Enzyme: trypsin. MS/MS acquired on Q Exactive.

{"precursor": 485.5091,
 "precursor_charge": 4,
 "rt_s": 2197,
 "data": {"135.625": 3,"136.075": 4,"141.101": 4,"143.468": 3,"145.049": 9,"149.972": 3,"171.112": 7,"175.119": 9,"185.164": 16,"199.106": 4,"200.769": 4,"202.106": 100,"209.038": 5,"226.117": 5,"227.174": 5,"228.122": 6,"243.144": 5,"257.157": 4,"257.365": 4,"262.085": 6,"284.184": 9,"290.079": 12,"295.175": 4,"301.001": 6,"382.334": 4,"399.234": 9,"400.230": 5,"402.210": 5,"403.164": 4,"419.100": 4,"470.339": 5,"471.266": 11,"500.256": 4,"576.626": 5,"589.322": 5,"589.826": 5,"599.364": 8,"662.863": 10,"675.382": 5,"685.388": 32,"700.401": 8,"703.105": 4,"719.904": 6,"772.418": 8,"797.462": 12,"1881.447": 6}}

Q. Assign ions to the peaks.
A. 175.119 y(1) | 400.230 y(3) | 471.266 y(4) | 599.364 y(5) | 797.462 y(7) | 399.234 y(7)++ | 589.322 y(10)++ | 662.863 y(11)++ | 185.164 a(2) | 403.164 C[Carbamidomethyl]EL internal | 589.826 y(10)++ isotope

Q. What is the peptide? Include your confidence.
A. LVC[Carbamidomethyl]ELFKDHPTKAPQR
P(correct): 99%
Also possible: -